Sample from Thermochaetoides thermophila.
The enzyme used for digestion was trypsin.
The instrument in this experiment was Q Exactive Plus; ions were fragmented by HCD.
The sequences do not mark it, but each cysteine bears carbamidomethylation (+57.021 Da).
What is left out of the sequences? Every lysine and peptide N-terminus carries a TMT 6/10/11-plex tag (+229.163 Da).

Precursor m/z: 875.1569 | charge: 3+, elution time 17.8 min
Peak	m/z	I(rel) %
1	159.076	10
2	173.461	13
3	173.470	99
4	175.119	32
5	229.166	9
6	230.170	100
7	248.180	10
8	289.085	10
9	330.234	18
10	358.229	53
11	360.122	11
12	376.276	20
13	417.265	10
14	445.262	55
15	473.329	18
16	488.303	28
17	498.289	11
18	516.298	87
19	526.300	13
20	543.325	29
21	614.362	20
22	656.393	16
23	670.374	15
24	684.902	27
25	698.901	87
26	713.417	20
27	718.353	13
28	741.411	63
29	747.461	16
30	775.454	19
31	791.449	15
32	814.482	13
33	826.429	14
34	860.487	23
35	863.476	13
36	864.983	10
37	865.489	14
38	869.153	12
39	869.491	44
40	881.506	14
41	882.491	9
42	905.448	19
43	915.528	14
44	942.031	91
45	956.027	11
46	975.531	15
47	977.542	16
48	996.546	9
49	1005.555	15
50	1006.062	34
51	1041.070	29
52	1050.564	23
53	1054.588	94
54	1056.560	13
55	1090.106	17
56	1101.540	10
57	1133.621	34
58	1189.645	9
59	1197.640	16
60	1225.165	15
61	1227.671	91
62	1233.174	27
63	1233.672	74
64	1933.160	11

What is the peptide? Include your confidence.
1) QSAPGAPGSGKPSQTTVAPIGTR, probability 0.99

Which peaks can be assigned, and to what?
* 230.170 = tag ion
* 1054.588 = y20++
* 1227.671 = y12
* 942.031 = y17++
* 698.901 = b11++
* 516.298 = b3
* 741.411 = b6
* 445.262 = b2
* 358.229 = b1
* 1133.621 = y22++
* 1006.062 = y19++
* 175.119 = y1
* 1041.070 = b18++
* 543.325 = y5
* 488.303 = a3
* 713.417 = a6
* 614.362 = y6
* 330.234 = a1
* 1090.106 = y21++
* 977.542 = y18++
* 656.393 = int PGSGK
* 670.374 = b5
* 1005.555 = b17++
* 915.528 = y9
* 814.482 = y8
* 526.300 = y5-NH3
* 869.153 = parent-H2O+++
* 498.289 = b3-H2O
* 956.027 = b16++
* 417.265 = a2
* 159.076 = int SA
* 996.546 = b17-H2O++

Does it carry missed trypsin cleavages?
It has none.

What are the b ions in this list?
b1, b2, b3, b5, b6, b11, b16, b17 and b18.